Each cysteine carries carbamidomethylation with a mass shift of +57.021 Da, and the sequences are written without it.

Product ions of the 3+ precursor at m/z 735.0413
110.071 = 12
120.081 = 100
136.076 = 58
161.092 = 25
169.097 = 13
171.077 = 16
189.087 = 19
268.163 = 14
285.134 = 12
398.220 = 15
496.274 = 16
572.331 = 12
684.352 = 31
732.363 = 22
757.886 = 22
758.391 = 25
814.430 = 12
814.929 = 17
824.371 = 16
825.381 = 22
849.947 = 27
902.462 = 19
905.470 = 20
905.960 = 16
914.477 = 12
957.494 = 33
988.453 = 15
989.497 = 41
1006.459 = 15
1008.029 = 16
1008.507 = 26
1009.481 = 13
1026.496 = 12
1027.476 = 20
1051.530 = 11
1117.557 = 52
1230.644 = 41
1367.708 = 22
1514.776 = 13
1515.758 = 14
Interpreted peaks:
- H immonium, 110.071
- F immonium, 120.081
- a2, 161.092
- b2-H2O, 171.077
- b2, 189.087
- int FH, 285.134
- int IFH, 398.220
- y4, 572.331
- y11^2+, 684.352
- y5, 732.363
- y12^2+, 757.886
- y12^2+ M+1, 758.391
- y13^2+, 814.430
- y13^2+ M+1, 814.929
- y14^2+, 849.947
- y7, 902.462
- y15-NH3^2+, 905.470
- y16^2+, 957.494
- y8, 989.497
- y17^2+, 1008.029
- y18^2+, 1051.530
- y9, 1117.557
- y10, 1230.644
- y11, 1367.708
- y12, 1514.776
Likeliest peptide: TSTSQAIFHLQSGICHLFR
ID confidence: 0.99
Chemical formula: C97H151N29O28S
Theoretical neutral mass: 2202.1004 Da
Precursor error: +0.8 ppm
Explained intensity: 69%
Backbone bonds with an ion: 13 of 18
Taxon: Rattus norvegicus
Measured neutral mass: 2202.102 Da

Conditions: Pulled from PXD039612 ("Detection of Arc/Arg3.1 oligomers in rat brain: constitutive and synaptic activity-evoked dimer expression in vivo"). The sample is from Rattus norvegicus. Proteolysis was carried out with trypsin. Instrument used: Orbitrap Exploris 480. Fragmentation used: HCD.